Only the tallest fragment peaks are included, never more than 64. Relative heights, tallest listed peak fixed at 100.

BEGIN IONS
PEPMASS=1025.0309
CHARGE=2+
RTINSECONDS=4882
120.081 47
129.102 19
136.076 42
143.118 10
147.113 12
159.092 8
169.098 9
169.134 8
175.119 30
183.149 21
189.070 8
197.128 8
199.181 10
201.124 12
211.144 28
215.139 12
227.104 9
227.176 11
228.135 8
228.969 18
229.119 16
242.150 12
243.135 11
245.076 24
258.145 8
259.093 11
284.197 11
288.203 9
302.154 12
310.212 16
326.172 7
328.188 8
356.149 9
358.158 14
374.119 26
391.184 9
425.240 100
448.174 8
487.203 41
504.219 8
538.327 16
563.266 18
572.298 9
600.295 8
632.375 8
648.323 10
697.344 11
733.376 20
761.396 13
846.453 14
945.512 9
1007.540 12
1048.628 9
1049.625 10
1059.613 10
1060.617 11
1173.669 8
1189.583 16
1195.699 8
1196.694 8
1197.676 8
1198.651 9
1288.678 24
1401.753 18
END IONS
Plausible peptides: {"MGIAFQIVDDILGITADEK": 0.99}
Chemical formula: C91H149N21O30S
Mass error: -1.3 ppm
Intensity explained: 29%
Backbone bonds with an ion: 10 of 18
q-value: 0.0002
Observed mass: 2048.047 Da
Order taken from the database: M1-G2, A4-Q6, D9-I11, G13-I14, T15-A16, D17-E18
Peak labels: 147.113: y_1, 391.184: y_3, 563.266: y_5, 733.376: y_7, 846.453: y_8, 1189.583: y_11, 1288.678: y_12, 1401.753: y_13, 189.070: b_2, 302.154: b_3, 648.323: b_6, 761.396: b_7, 129.102: y_1-H2O, 258.145: y_2-H2O, 242.150: int(GIA), 284.197: int(ILG), 328.188: int(IVD), 120.081: Imm-F

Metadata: Conditions of this sample: organism: Metallosphaera javensis; material: whole cells; treatment: none (host monoculture). Proteins were subjected to digestion with trypsin. Mass spectrometer: Orbitrap Exploris 480. Fragmentation method: HCD.